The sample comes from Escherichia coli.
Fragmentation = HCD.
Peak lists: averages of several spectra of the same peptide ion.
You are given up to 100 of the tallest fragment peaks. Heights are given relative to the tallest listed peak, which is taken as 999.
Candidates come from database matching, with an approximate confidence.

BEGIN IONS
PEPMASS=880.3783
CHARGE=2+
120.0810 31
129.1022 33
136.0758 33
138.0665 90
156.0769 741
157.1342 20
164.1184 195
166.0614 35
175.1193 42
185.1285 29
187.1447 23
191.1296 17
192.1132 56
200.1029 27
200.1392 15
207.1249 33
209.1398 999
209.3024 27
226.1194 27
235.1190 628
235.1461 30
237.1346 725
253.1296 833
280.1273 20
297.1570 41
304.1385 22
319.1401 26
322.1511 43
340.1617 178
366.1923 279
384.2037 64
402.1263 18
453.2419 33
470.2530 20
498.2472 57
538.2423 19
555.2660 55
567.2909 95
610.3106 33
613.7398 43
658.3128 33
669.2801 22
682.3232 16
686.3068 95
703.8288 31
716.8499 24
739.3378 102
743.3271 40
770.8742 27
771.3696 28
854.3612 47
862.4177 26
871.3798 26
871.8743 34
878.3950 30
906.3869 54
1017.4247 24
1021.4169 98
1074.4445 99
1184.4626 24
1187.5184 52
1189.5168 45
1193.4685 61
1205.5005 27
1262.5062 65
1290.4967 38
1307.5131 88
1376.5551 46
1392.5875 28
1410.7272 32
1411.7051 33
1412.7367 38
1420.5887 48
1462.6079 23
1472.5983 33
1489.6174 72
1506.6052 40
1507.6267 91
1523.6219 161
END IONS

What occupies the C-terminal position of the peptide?
Histidine, i.e. H.

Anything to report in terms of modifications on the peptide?
Nope.

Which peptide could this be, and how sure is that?
1. HVFNGMGYDGDNISPH (99%)

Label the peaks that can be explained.
156.0769: y1
253.1296: y2
340.1617: y3
453.2419: y4
567.2909: y5
682.3232: y6
739.3378: y7
854.3612: y8
1017.4247: y9
1074.4445: y10
1205.5005: y11
1262.5062: y12
1376.5551: y13
1523.6219: y14
237.1346: b2
384.2037: b3
498.2472: b4
555.2660: b5
686.3068: b6
743.3271: b7
906.3869: b8
1021.4169: b9
1193.4685: b11
1307.5131: b12
1420.5887: b13
1507.6267: b14
138.0665: y1-H2O
235.1190: y2-H2O
322.1511: y3-H2O
1506.6052: y14-NH3
366.1923: b3-H2O
538.2423: b5-NH3
669.2801: b6-NH3
1290.4967: b12-NH3
1489.6174: b14-H2O
209.1398: a2
470.2530: a4
658.3128: a6
878.3950: a8
1392.5875: a13
871.3798: prec-H2O 2+
871.8743: prec-NH3 2+
319.1401: internal-FNG
402.1263: internal-DGDN
120.0810: imm(F)
136.0758: imm(Y)

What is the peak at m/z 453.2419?
m/z 453.2419 corresponds to y4, i.e. the last 4 residues (ISPH), charge 1+.

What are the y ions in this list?
y1, y2, y3, y4, y5, y6, y7, y8, y9, y10, y11, y12, y13 and y14.

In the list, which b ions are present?
b2, b3, b4, b5, b6, b7, b8, b9, b11, b12, b13 and b14.

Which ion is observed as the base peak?
Peak at m/z 209.1398, assigned a2: the first 2 residues (HV), charge 1+, minus CO.